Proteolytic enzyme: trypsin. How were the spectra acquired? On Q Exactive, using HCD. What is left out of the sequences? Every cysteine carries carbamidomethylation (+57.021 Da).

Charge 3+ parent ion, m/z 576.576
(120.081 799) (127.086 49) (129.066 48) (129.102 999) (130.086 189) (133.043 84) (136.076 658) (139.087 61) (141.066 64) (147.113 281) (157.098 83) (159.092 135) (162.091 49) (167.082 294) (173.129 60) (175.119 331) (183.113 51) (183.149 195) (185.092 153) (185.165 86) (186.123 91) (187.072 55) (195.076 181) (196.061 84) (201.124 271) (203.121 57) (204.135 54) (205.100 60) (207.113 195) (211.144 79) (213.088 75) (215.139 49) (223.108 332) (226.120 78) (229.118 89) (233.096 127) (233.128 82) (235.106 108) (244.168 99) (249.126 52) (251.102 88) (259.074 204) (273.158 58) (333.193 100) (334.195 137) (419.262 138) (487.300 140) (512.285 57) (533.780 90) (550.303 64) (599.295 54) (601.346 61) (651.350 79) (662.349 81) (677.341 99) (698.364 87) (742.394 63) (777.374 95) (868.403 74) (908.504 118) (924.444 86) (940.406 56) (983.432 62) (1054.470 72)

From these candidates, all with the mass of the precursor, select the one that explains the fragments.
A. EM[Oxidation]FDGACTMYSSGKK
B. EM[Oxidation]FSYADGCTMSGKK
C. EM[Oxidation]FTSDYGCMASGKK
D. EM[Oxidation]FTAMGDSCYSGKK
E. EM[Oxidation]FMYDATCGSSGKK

B = EM[Oxidation]FSYADGCTMSGKK. Matches (b and y ions) = 2 for A, 7 for B, 2 for C, 2 for D and 2 for E.

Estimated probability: 0.99
Ion assignments:
147.113  y1
419.262  y4
550.303  y5
651.350  y6
868.403  y8
983.432  y9
1054.470  y10
129.102  y1-H2O
130.086  y1-NH3
213.088  b2-CH4SO
259.074  b2-H2O
273.158  internal SGK
120.081  Imm-F
133.043  Imm-C(cam)
136.076  Imm-Y